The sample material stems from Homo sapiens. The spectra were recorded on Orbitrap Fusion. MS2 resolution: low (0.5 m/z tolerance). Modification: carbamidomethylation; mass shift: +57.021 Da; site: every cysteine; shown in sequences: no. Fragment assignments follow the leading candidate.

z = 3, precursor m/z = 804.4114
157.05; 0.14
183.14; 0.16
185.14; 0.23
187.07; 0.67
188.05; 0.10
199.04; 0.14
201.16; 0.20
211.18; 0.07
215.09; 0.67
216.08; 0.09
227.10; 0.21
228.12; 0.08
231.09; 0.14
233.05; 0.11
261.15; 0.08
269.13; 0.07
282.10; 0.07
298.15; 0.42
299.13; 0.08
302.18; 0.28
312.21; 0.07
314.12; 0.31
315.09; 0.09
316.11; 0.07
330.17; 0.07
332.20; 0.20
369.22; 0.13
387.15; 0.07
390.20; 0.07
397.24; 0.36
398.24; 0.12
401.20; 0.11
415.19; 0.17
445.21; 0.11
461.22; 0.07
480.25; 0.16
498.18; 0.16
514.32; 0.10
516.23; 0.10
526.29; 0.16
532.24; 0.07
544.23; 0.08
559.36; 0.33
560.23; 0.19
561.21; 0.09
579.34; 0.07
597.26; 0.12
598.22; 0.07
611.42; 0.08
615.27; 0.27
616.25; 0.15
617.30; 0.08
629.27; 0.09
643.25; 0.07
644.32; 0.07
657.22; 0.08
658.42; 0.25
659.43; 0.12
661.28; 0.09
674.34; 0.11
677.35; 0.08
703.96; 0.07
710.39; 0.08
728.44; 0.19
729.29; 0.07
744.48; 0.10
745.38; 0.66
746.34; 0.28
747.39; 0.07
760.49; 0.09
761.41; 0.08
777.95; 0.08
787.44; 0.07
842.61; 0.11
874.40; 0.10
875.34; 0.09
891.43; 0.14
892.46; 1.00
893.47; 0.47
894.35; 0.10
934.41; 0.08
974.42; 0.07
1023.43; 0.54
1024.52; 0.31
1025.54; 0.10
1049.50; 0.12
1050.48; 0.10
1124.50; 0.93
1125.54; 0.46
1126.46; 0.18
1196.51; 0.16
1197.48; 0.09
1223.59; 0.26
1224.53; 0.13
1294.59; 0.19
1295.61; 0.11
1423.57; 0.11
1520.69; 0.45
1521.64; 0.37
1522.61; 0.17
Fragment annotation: {"y(1)": 185.14, "y(2)": 332.20, "y(3)": 445.21, "y(5)": 658.42, "y(5)^2": 330.17, "y(6)": 745.38, "y(7)": 892.46, "y(8)": 1023.43, "y(9)": 1124.50, "y(10)": 1223.59, "y(11)": 1294.59, "y(12)": 1423.57, "y(13)": 1520.69, "y(14)^2": 842.61, "y(16)^2": 934.41, "y(18)^2": 1049.50, "b(2)": 215.09, "b(3)": 314.12, "b(4)": 415.19, "b(5)": 544.23, "b(6)": 615.27, "b(7)": 728.44, "b(8)": 891.43, "b(12)^2": 644.32, "b(14)^2": 760.49, "b(4)-H2O": 397.24, "b(5)-H2O": 526.29, "b(6)-H2O": 597.26, "b(7)-H2O": 710.39, "a(2)": 187.07, "a(4)": 387.15, "a(5)": 516.23, "y(4) or b(10)^2": 559.36, "y(7)-H2O or b(8)-NH3": 874.40, "b(4)-H2O iso1": 398.24, "y(5) iso1": 659.43, "b(7) iso1": 729.29, "y(6) iso1": 746.34, "y(7) iso1": 893.47, "y(8) iso1": 1024.52, "y(9) iso1": 1125.54, "y(10) iso1": 1224.53, "y(11) iso1": 1295.61, "y(13) iso1": 1521.64}
ID: DVVTEAIYPEAVTMFSVNLFR(+10.01)
Conf.: 0.99
PTMs: a heavy SILAC label on R21 | Error: +0.2 ppm | Intensity explained: 65% | Bond coverage: 18 of 20